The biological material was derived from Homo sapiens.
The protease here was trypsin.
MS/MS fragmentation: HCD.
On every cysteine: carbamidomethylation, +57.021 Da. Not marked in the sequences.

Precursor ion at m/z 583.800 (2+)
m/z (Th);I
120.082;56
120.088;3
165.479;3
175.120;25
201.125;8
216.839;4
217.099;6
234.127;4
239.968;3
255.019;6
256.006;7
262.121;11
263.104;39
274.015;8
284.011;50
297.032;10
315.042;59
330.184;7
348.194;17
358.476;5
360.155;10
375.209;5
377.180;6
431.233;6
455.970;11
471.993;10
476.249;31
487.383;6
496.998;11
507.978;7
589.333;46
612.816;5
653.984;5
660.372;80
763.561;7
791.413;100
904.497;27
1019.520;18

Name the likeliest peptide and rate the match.
FN[+0.9840]LMAIVSDR 99%

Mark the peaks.
791.41 y7, 660.37 y6, 120.08 imm F, 589.33 y5, 263.10 b2, 476.25 y4, 904.50 y8, 175.12 y1, 1019.52 y9, 348.19 a3, 360.16 y3-NH3, 377.18 y3